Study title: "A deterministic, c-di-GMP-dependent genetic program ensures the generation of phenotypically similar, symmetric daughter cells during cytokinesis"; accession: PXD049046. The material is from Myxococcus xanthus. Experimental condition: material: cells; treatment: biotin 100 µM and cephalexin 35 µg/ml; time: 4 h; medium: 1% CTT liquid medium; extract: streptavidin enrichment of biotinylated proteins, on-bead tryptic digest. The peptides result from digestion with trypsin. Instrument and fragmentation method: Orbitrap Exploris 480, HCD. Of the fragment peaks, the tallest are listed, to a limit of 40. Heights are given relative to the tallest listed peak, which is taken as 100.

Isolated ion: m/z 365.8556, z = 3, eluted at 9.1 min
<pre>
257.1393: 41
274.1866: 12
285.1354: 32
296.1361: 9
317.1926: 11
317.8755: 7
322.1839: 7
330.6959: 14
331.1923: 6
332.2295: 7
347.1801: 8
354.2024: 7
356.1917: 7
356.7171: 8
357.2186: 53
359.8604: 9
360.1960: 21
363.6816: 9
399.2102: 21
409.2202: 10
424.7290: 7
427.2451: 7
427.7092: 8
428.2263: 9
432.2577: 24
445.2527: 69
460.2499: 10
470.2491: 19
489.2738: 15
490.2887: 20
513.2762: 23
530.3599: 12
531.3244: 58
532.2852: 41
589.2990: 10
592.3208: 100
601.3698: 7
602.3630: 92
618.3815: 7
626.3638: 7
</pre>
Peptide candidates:
- QLAGHEGEVR	0.90
Modifications: none
Formula: C45H74N16O16
Ion assignments: 274.1866 y2, 589.2990 y5, 460.2499 y4, 363.6816 y6^2+, 427.7092 y8^2+